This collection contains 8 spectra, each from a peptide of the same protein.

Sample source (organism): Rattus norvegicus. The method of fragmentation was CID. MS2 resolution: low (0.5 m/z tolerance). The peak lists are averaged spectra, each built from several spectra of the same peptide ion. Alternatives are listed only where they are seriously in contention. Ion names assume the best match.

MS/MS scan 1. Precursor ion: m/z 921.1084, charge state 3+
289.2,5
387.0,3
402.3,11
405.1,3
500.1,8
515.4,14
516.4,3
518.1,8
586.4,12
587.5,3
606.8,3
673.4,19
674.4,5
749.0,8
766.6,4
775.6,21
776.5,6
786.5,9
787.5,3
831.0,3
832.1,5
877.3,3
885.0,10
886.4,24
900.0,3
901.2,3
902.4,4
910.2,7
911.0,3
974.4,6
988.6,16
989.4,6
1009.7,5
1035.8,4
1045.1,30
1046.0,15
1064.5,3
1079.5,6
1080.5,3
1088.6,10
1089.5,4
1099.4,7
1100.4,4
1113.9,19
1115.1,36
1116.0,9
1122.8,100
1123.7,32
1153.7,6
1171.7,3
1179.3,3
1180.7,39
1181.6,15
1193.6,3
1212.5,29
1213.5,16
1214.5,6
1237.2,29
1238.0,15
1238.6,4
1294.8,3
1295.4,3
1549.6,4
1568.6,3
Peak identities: 289.2 y(2) +NR, 402.3 y(3) +L, 515.4 y(4) +I, 586.4 y(5) +A, 673.4 y(6) +S, 786.5 y(7) +L, 1064.5 y(9) +DY, 1193.6 y(10) +E, 775.6 y(13)^2 +PC[Carbamidomethyl]V, 832.1 y(14)^2 +L, 910.2 y(15)^2 +R, 1009.7 y(17)^2 +AQ, 1122.8 y(19)^2 +PE, 1179.3 y(20)^2 +L, 405.1 b(3) +C[Pyro-carbamidomethyl]C[Carbamidomethyl]T, 518.1 b(4) +L, 1099.4 b(9), 1212.5 b(10) +L, 606.8 b(10)^2, 1568.6 b(13) +PC[Carbamidomethyl]V, 988.6 b(16)^2 +EDY, 1045.1 b(17)^2 +L, 1088.6 b(18)^2 +S, 1180.7 b(20)^2 +AI, 1237.2 b(21)^2 +L, 387.0 b(3)-18, 500.1 b(4)-18, 1079.5 b(18)-18^2, 1115.1 b(19)-18^2, 1171.7 b(20)-18^2, 1113.9 y(19)-18^2 or y(19)-17^2, 516.4 y(4) isotope, 587.5 y(5) isotope, 674.4 y(6) isotope, 787.5 y(7) isotope, 1100.4 b(9) isotope, 1213.5 b(10) isotope
Assignment: C[Pyro-carbamidomethyl]C[Carbamidomethyl]TLPEAQRLPC[Carbamidomethyl]VEDYLSAILNR (99%)

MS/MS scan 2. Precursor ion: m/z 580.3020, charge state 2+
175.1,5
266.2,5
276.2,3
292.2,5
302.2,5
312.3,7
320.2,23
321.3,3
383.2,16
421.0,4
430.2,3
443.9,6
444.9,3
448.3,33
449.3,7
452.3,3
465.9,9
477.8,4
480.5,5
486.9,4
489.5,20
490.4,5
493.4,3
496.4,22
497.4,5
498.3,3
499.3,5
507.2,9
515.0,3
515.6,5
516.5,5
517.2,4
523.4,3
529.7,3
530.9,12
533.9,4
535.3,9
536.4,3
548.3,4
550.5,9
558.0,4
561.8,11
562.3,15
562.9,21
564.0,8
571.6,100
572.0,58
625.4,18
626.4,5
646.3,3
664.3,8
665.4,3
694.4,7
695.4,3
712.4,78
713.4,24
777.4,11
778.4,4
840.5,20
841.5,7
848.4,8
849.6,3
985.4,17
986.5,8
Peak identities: 175.1 y(1) +R, 312.3 y(2) +H, 383.2 y(3) +A, 496.4 y(4) +I, 625.4 y(5) +E, 712.4 y(6) +S, 840.5 y(7) +K, 489.5 y(8)^2 +H, 320.2 b(3) +E[Glu->pyro-Glu]AH, 448.3 b(4) +K, 535.3 b(5) +S, 664.3 b(6) +E, 777.4 b(7) +I, 848.4 b(8) +A, 985.4 b(9) +H, 694.4 y(6)-18, 302.2 b(3)-18, 430.2 b(4)-18, 517.2 b(5)-18, 646.3 b(6)-18, 292.2 a(3), 571.6 precursor-18^2, 449.3 b(4) isotope, 497.4 y(4) isotope, 536.4 b(5) isotope, 626.4 y(5) isotope, 665.4 b(6) isotope, 713.4 y(6) isotope, 778.4 b(7) isotope, 841.5 y(7) isotope, 849.6 b(8) isotope, 986.5 b(9) isotope
Assignment: E[Glu->pyro-Glu]AHKSEIAHR (99%)

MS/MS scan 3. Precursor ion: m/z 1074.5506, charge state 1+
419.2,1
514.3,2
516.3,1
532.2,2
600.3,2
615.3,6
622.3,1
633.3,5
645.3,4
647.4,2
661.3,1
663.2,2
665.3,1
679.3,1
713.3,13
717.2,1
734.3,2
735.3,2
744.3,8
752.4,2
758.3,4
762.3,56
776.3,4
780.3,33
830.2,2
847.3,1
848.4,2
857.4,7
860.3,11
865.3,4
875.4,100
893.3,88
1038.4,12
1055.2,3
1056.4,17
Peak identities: 600.3 y(5), 713.3 y(6) +L, 860.3 y(7) +F, 780.3 b(7), 893.3 b(8) +L, 615.3 b(6)-18, 762.3 b(7)-18, 875.4 b(8)-18, 1056.4 precursor-18
Assignment: DVFLGTFLY (99%)

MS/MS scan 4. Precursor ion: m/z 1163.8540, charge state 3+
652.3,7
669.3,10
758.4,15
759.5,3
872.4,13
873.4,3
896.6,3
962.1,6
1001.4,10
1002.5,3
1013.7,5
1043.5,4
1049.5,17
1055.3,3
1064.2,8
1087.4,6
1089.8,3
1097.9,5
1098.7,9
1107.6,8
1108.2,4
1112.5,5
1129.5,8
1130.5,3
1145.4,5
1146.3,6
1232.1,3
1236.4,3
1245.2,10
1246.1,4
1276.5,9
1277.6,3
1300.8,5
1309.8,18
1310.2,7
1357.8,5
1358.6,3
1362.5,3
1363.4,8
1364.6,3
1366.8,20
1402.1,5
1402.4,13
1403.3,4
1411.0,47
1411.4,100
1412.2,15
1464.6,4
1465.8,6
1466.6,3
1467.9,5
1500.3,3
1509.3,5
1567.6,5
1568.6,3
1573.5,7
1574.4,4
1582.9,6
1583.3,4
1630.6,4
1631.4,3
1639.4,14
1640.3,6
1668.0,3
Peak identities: 758.4 y(7), 872.4 y(8) +N, 1001.4 y(9) +E, 1129.5 y(10) +Q, 1276.5 y(11) +F, 1464.6 y(13) +TS, 1567.6 y(14) +C, 1362.5 y(24)^2, 1411.4 y(25)^2 +P, 1467.9 y(26)^2 +L, 1049.5 y(28)^3 +PN, 669.3 b(6), 962.1 b(17)^2, 1107.6 b(20)^2 +CTS, 1245.2 b(22)^2 +FQ, 1309.8 b(23)^2 +E, 1366.8 b(24)^2 +N, 1465.8 b(26)^2 +PT, 1509.3 b(27)^2 +S, 1639.4 b(29)^2 +FL, 1112.5 y(10)-17, 1402.4 y(25)-18^2, 652.3 b(6)-17, 1098.7 y(20)^2 or b(20)-18^2, 759.5 y(7) isotope, 873.4 y(8) isotope, 1002.5 y(9) isotope, 1130.5 y(10) isotope, 1568.6 y(14) isotope
Assignment: DDNPNLPPFQRPEAEAMCTSFQENPTSFLGH (99%)

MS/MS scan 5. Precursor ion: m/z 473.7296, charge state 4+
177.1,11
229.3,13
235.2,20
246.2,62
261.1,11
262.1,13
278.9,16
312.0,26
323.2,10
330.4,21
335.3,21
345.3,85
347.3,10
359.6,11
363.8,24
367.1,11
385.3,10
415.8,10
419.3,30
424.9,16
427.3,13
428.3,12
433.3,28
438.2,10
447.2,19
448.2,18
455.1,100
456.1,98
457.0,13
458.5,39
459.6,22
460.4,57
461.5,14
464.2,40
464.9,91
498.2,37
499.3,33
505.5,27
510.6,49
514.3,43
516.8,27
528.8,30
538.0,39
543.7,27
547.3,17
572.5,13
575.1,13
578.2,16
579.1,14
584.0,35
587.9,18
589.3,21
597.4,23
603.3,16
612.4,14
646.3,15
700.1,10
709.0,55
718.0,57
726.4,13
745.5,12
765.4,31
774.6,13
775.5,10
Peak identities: 246.2 y(2) +AR, 345.3 y(3) +V, 458.5 y(4) +L, 572.5 y(5) +N, 726.4 y(7) +GP, 514.3 y(10)^2 +ATE, 587.9 y(11)^2 +F, 433.3 b(8)^2, 584.0 b(11)^2 +ATE, 612.4 b(12)^2 +G, 718.0 b(14)^2 +PN, 774.6 b(15)^2 +L, 597.4 b(6)-18
Assignment: AADKDNCFATEGPNLVAR (99%)

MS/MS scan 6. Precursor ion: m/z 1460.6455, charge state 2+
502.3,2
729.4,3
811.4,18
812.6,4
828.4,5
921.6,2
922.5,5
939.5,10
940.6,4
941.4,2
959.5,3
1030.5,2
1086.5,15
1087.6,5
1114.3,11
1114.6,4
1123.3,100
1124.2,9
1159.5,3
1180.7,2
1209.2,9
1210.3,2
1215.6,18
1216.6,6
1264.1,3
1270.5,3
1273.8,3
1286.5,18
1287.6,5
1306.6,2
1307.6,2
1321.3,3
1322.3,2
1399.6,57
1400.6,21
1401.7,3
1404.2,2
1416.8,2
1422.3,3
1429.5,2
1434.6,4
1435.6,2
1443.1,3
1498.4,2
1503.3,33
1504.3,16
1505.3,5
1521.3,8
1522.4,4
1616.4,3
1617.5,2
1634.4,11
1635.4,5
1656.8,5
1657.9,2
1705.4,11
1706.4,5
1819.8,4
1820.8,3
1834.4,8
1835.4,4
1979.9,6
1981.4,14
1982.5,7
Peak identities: 502.3 y(4), 811.4 y(7) +PLV, 939.5 y(8) +Q, 1086.5 y(9) +F, 1215.6 y(10) +E, 1286.5 y(11) +A, 1399.6 y(12) +L, 1656.8 y(15) +GTV, 1819.8 y(16) +Y, 1979.9 y(17) +C[Carbamidomethyl], 1123.3 y(20)^2 +PPA, 1180.7 y(21)^2 +D, 1209.2 y(22)^2 +G, 1264.1 b(11), 1321.3 b(12) +G, 1422.3 b(13) +T, 1521.3 b(14) +V, 1634.4 b(15) +L, 1705.4 b(16) +A, 1834.4 b(17) +E, 1981.4 b(18) +F, 922.5 y(8)-17, 1404.2 b(13)-18, 1503.3 b(14)-18, 1616.4 b(15)-18, 812.6 y(7) isotope, 940.6 y(8) isotope, 1087.6 y(9) isotope, 1216.6 y(10) isotope, 1287.6 y(11) isotope, 1322.3 b(12) isotope, 1400.6 y(12) isotope, 1504.3 b(14)-18 isotope, 1522.4 b(14) isotope, 1617.5 b(15)-18 isotope, 1635.4 b(15) isotope, 1657.9 y(15) isotope, 1706.4 b(16) isotope, 1820.8 y(16) isotope, 1835.4 b(17) isotope, 1982.5 b(18) isotope
Assignment: C[Pyro-carbamidomethyl]C[Carbamidomethyl]AEGDPPAC[Carbamidomethyl]YGTVLAEFQPLVEEPK (99%)

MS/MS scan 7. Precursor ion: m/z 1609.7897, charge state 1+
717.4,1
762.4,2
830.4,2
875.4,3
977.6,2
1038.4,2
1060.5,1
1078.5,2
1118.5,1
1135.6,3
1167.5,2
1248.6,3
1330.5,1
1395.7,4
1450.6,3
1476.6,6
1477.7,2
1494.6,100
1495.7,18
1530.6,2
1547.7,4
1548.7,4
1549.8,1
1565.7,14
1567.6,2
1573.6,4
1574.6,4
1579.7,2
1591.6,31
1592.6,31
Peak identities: 1135.6 y(9), 1248.6 y(10) +L, 1395.7 y(11) +F, 1494.6 y(12) +V, 762.4 b(7)-18, 875.4 b(8)-18, 1591.6 precursor-18, 1495.7 y(12) isotope
Assignment: DVFLGTFLYEYSR (99%)

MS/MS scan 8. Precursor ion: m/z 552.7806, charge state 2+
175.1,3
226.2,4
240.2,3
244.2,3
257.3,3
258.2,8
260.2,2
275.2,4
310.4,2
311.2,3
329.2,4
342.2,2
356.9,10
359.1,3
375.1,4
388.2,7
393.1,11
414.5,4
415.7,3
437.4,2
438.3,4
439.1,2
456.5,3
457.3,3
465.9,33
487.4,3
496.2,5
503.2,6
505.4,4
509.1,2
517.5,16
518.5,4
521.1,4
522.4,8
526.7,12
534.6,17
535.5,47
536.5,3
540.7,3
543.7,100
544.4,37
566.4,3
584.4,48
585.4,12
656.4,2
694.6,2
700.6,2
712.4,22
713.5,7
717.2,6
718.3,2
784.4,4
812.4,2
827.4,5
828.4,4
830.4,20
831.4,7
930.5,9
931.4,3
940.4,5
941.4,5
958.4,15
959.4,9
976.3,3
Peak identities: 275.2 y(2) +QK, 388.2 y(3) +L, 487.4 y(4) +V, 584.4 y(5) +P, 712.4 y(6) +K, 356.9 y(6)^2, 827.4 y(7) +D, 930.5 y(8) +C, 465.9 y(8)^2, 517.5 y(9)^2 +C, 175.1 b(2) +AC, 393.1 b(4) +CD, 521.1 b(5) +K, 717.2 b(7) +PV, 830.4 b(8) +L, 958.4 b(9) +Q, 258.2 y(2)-17, 375.1 b(4)-18, 503.2 b(5)-18, 812.4 b(8)-18, 940.4 b(9)-18, 941.4 b(9)-17, 543.7 precursor-18^2, 585.4 y(5) isotope, 713.5 y(6) isotope, 718.3 b(7) isotope, 831.4 b(8) isotope, 931.4 y(8) isotope, 959.4 b(9) isotope
Assignment: ACCDKPVLQK (99%)

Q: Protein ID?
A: Albumin (Alb, P02770).

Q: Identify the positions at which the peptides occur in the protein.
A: EAHKSEIAHR (25-34), DDNPNLPPFQRPEAEAMCTSFQENPTSFLGH (131-161), ACCDKPVLQK (301-310), DVFLGTFLY (348-356), DVFLGTFLYEYSR (348-360), CCAEGDPPACYGTVLAEFQPLVEEPK (384-409), CCTLPEAQRLPCVEDYLSAILNR (461-483), AADKDNCFATEGPNLVAR (585-602).

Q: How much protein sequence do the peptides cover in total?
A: They cover 22% of the protein, 131 of its 608 residues.